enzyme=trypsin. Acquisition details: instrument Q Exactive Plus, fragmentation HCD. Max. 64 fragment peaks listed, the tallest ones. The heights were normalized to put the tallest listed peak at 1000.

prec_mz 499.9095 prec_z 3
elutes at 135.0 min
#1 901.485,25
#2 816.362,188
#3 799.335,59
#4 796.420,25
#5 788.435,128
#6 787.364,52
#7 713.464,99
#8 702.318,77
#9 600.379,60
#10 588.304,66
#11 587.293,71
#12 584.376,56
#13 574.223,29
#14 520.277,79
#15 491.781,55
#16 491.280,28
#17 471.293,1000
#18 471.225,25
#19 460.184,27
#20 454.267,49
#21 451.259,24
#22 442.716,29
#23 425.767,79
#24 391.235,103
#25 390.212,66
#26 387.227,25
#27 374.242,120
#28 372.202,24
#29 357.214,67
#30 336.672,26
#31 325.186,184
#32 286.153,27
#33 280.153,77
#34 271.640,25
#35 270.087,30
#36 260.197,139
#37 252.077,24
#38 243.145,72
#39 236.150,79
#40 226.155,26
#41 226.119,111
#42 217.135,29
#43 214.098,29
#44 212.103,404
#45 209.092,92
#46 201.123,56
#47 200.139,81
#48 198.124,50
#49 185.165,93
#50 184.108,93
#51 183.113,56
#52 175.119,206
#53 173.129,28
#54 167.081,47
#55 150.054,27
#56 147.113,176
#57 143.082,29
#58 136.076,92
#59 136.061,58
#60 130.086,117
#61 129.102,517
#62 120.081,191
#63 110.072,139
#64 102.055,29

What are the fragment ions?
  120.081 imm(F)
  129.102 y1-H2O
  130.086 y1-NH3
  147.113 y1
  184.108 int. PN-CO
  212.103 int. PN
  226.119 b2-NH3
  236.150 y4++
  243.145 b2
  260.197 y2
  325.186 int. NIP
  357.214 y3-NH3
  372.202 b3-H2O
  374.242 y3
  390.212 b3
  454.267 y4-NH3
  471.293 y4
  584.376 y5
  587.293 b6-H3PO4
  702.318 b7-H3PO4
  796.420 y7-NH3
  816.362 b8-H3PO4

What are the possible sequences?
NKFGS[Phospho]ADNIPNLK [0.99]

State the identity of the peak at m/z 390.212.
The peak at m/z 390.212 comes from b3, that is, the first 3 residues (NKF), charge 1+.

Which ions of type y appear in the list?
y1, y2, y3, y4 and y5.

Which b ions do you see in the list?
b2 and b3.

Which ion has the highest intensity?
m/z 471.293: y4, the last 4 residues (PNLK), charge 1+.